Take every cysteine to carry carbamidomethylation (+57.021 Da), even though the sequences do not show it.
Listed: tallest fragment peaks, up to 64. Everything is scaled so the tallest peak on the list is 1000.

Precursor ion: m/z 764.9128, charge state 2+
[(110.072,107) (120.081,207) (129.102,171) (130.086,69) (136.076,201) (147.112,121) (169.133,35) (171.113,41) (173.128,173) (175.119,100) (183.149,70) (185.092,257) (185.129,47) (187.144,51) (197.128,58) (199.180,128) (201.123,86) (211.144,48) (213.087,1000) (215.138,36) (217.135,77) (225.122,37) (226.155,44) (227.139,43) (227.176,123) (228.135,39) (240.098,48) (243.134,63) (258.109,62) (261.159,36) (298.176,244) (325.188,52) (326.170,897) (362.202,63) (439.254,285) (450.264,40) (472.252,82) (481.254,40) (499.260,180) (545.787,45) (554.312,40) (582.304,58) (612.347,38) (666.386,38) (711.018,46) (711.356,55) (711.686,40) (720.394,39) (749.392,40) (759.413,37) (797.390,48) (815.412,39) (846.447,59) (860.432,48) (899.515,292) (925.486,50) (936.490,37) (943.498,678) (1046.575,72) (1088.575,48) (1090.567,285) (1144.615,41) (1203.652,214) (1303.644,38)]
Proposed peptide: (+26.02)-DAILFPSFIHSQK (45%); or (+26.02)-DALLFPSFIHSQK (45%)
Labelled peaks, assuming the first:
147.112,y1 +K
362.202,y3 +SQ
499.260,y4 +H
612.347,y5 +I
759.413,y6 +F
846.447,y7 +S
943.498,y8 +P
472.252,y8^2
1090.567,y9 +F
545.787,y9^2
1203.652,y10 +L
213.087,b2 +(+26.02)-DA
326.170,b3 +I
439.254,b4 +L
129.102,y1-H2O
130.086,y1-NH3
481.254,y4-H2O
925.486,y8-H2O
185.092,a2
298.176,a3
185.129,int(AI)
199.180,int(IL-CO)
227.176,int(IL)
261.159,int(LF)
582.304,int(PSFIH)
110.072,immonium H
120.081,immonium F

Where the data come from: Sample organism: Mus musculus. Sample details: strain: C57BL/6; material: jejunum enterocytes. Proteins were digested with trypsin. Frag. method: HCD.